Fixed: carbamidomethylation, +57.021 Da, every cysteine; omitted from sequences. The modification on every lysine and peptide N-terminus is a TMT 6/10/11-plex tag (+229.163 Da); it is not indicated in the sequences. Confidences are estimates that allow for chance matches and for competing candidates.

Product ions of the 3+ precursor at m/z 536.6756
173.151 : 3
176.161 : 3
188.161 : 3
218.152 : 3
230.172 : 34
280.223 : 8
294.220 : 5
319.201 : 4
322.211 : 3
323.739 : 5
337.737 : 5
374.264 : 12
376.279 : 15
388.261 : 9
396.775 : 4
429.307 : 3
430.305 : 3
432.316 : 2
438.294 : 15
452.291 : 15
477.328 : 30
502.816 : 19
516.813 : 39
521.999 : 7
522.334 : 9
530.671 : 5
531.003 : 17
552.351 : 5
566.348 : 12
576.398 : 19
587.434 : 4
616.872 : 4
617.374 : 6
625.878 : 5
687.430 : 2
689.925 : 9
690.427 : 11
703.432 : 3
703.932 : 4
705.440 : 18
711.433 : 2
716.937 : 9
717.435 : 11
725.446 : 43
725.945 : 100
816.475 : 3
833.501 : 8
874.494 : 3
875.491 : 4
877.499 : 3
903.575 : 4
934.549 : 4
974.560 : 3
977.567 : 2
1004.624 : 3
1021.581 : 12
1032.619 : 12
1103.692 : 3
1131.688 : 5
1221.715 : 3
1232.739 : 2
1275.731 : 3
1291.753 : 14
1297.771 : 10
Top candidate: KSTQEVTK - 99%
PTMs: only the fixed ones | Calculated monoisotopic mass: 1606.9863 Da | Error: +11.6 ppm | Share of listed intensity explained: 45% | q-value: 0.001 | Source protein: Sec-independent translocation protein mttA/Hcf106 (Dhaf_3362, B8G2N0) | Protein positions: 73-80 | Organism: Desulfitobacterium hafniense | Observed mass: 1607.005 Da | Stretches of unproven order: none
Matched peaks:
173.151 : 3 = ?
176.161 : 3 = ?
188.161 : 3 = ?
218.152 : 3 = ?
230.172 : 34 = intact tag
280.223 : 8 = ?
294.220 : 5 = b1++
319.201 : 4 = ?
322.211 : 3 = ?
323.739 : 5 = ?
337.737 : 5 = b2++
374.264 : 12 = ?
376.279 : 15 = y1
388.261 : 9 = b3++
396.775 : 4 = ?
429.307 : 3 = ?
430.305 : 3 = ?
432.316 : 2 = ?
438.294 : 15 = ?
452.291 : 15 = b4++
477.328 : 30 = y2
502.816 : 19 = ?
516.813 : 39 = b5++
521.999 : 7 = ?
522.334 : 9 = ?
530.671 : 5 = prec-H2O+++
531.003 : 17 = prec-NH3+++
552.351 : 5 = ?
566.348 : 12 = b6++
576.398 : 19 = y3
587.434 : 4 = b1
616.872 : 4 = b7++
617.374 : 6 = ?
625.878 : 5 = ?
687.430 : 2 = y4-H2O
689.925 : 9 = ?
690.427 : 11 = ?
703.432 : 3 = ?
703.932 : 4 = ?
705.440 : 18 = y4
711.433 : 2 = ?
716.937 : 9 = ?
717.435 : 11 = ?
725.446 : 43 = ?
725.945 : 100 = ?
816.475 : 3 = y5-NH3
833.501 : 8 = y5
874.494 : 3 = ?
875.491 : 4 = ?
877.499 : 3 = ?
903.575 : 4 = b4
934.549 : 4 = y6
974.560 : 3 = ?
977.567 : 2 = ?
1004.624 : 3 = a5
1021.581 : 12 = y7
1032.619 : 12 = b5
1103.692 : 3 = a6
1131.688 : 5 = b6
1221.715 : 3 = ?
1232.739 : 2 = b7
1275.731 : 3 = ?
1291.753 : 14 = ?
1297.771 : 10 = ?

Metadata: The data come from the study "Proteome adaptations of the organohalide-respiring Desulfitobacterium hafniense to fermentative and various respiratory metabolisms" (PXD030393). The biological source of the sample is Desulfitobacterium hafniense DCB-2. Sample details: strain: DCB-2; material: cells; extract: OFF-Gel peptide fraction; fraction: 11. For digestion, trypsin was used. Instrument = Orbitrap Fusion Lumos; fragmentation = HCD.